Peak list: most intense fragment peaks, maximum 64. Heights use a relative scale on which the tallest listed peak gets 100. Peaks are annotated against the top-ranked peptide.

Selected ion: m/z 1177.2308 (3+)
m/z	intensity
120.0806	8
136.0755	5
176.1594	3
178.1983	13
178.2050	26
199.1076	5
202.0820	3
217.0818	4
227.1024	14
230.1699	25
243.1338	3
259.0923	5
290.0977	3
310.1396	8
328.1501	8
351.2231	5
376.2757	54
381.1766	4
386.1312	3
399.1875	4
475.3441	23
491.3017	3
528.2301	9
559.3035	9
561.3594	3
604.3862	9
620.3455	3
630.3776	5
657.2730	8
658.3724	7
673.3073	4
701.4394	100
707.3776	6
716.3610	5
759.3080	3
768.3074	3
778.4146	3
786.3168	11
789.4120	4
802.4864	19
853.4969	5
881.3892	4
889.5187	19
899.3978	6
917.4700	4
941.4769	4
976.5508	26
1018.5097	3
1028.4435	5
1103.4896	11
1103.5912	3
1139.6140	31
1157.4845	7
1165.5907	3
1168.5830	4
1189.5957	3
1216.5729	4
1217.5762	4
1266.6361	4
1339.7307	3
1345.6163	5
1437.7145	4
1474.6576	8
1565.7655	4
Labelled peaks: y1+ = 376.2757; y2+ = 475.3441; y3+ = 604.3862; y4+ = 701.4394; y4++ = 351.2231; y5+ = 802.4864; y6+ = 889.5187; y7+ = 976.5508; y8+ = 1139.6140; y10+ = 1339.7307; b7+ = 716.3610; b10+ = 1103.4896; b11+ = 1216.5729; b12+ = 1345.6163; b13+ = 1474.6576; int. TP = 199.1076; int. NS = 202.0820; int. SE = 217.0818; int. PE = 227.1024; int. EL = 243.1338; int. EE = 259.0923; int. SDS = 290.0977; int. PET-H2O = 310.1396; int. PET = 328.1501; int. PETA = 399.1875; int. PETAE = 528.2301; int. PETAEE = 657.2730; immonium F = 120.0806; immonium Y = 136.0755; intact tag = 230.1699; b11+ 13C = 1217.5762
Best hit: IGFPETAEEELEEIASENSDSIYSSTPEVK[TMT6plex], probability 90%
Mods: a TMT 6/10/11-plex tag on K30
Error: -0.5 ppm
Matched intensity: 71%
Cleavages seen: 14 of 29
Protein: Serine-threonine kinase receptor-associated protein (Strap, Q9Z1Z2)
Position in protein: 320-349
Neutral mass: 3528.671 Da

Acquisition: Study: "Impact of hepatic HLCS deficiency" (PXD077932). The sample originates from Mus musculus. Experimental condition: run type: fraction series; material: liver; genotype: Hlcs floxed; time: 24 h fasted; tmt mix: eGFP-injected control and iCre-injected Hlcs liver knockout; fraction: 8. Digestion protease: trypsin. The peptide ions were fragmented by HCD; the mass spectrometer was Orbitrap Fusion Lumos.